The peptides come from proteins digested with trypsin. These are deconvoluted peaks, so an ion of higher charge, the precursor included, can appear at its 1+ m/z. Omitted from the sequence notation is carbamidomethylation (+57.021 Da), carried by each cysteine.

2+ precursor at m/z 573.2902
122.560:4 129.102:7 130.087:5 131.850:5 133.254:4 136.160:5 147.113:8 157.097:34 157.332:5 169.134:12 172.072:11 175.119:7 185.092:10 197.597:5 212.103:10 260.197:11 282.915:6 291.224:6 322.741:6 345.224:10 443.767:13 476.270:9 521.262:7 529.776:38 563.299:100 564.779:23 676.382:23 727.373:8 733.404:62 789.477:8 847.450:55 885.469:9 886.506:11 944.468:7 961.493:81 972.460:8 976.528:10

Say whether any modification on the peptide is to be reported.
No reportable modification.

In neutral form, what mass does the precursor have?
1144.566 Da, obtained as 2 × (m/z − 1.00728).

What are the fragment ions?
y1 +R: 175.119
y3 +AV: 345.224
y4 +M: 476.270
y5 +S: 563.299
y6 +I: 676.382
y7 +G: 733.404
y8 +N: 847.450
y9 +N: 961.493
y10(2+) +P: 529.776
b2 +SP: 185.092
y9-17: 944.468
y10-17(2+): 521.262
a2: 157.097
precursor-17(2+): 564.779
int NG: 172.072
int PN: 212.103

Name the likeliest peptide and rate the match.
SPNNGISMAVR
Chance of being right: 99%

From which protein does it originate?
Syntenin-1-like (LOC113504658, A0A7E5WQ52, Trichoplusia ni), residues 182 to 192.